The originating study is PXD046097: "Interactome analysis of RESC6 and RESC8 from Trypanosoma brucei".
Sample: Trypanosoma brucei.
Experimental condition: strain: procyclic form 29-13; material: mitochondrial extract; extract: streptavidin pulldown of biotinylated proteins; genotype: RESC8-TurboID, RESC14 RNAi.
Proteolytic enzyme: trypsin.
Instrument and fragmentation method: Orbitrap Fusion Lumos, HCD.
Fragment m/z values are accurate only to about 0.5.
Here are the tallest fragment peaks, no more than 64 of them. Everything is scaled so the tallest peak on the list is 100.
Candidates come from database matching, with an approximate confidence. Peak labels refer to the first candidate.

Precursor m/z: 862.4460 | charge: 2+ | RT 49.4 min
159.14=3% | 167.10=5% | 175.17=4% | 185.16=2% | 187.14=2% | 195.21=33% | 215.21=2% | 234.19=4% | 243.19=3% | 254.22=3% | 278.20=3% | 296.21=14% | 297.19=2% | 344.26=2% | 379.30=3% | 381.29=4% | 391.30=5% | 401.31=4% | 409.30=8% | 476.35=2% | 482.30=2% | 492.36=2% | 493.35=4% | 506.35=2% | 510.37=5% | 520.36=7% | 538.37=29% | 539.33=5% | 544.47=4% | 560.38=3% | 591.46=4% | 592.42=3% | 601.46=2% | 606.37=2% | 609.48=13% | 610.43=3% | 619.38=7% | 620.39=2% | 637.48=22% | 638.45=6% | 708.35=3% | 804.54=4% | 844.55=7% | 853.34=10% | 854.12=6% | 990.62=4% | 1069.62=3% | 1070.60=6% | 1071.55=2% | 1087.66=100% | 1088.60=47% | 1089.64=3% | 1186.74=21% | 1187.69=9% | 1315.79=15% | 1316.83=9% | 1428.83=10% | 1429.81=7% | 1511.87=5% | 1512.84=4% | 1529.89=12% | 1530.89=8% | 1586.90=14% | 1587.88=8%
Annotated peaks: 175.17 y1 +R, 379.30 y3 +FG, 493.35 y4 +N, 606.37 y5 +L, 804.54 y7 +PT, 990.62 y9 +EG, 1087.66 y10 +P, 544.47 y10²⁺, 1186.74 y11 +V, 1315.79 y12 +E, 1428.83 y13 +L, 1529.89 y14 +T, 1586.90 y15 +G, 195.21 b2 +HG, 296.21 b3 +T, 409.30 b4 +L, 538.37 b5 +E, 637.48 b6 +V, 215.21 y2-NH3, 476.35 y4-NH3, 844.55 y8-NH3, 1069.62 y10-H2O, 1070.60 y10-NH3, 1511.87 y14-H2O, 278.20 b3-H2O, 391.30 b4-H2O, 520.36 b5-H2O, 619.38 b6-H2O, 167.10 a2, 381.29 a4, 510.37 a5, 609.48 a6, 853.34 parent-H2O²⁺, 539.33 b5 isotope, 638.45 b6 isotope, 1071.55 y10-NH3 isotope, 1088.60 y10 isotope, 1187.69 y11 isotope, 1316.83 y12 isotope, 1429.81 y13 isotope, 1530.89 y14 isotope, 1587.88 y15 isotope
Suggested sequence: HGTLEVPEGPTLNFGR, near certain
PTMs: none
Calculated mass: 1722.8689 Da
Intensity explained: 88%
Bonds covered: 12 of 15
From protein: PROP1-like PPR domain-containing protein (TB927.1.2990, Q4GYS4)
Protein positions: 946-961
Taxon: Trypanosoma brucei
Neutral mass: 1722.877 Da